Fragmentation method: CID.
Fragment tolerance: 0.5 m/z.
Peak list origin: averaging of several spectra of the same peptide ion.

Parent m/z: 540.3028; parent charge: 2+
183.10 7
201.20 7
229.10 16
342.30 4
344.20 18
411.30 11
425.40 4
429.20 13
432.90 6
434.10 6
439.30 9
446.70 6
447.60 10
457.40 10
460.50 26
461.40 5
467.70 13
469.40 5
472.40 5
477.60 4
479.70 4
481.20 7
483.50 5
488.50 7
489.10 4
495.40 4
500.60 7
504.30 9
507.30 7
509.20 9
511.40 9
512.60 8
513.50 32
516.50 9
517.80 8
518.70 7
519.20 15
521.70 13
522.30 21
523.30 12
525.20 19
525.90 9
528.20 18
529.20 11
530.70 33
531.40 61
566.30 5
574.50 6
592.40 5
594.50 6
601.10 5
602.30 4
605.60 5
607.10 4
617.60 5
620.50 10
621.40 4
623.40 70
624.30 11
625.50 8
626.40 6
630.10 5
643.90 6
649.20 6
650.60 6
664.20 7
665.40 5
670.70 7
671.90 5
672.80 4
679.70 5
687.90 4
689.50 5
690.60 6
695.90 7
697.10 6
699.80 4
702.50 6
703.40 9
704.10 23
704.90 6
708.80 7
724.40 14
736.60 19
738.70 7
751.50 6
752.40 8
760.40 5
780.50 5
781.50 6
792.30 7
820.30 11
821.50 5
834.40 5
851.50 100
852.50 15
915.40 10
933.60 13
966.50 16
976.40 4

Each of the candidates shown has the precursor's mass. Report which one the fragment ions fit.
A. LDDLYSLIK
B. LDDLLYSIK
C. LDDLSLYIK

Option A, LDDLYSLIK. Matched b and y ions: 12 for A, 10 for B and 10 for C.

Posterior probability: 0.99
Explained peaks: a2 = 201.20; b2 = 229.10; b3 = 344.20; b4-H2O = 439.30; b4 = 457.40; y4 = 460.50; y4 isotope = 461.40; precursor-H2O 2+ = 531.40; b5 = 620.50; b5 isotope = 621.40; y5 = 623.40; y5 isotope = 624.30; y6 = 736.60; b7 = 820.30; y7 = 851.50; y7 isotope = 852.50; b8-H2O = 915.40; b8 = 933.60; y8 = 966.50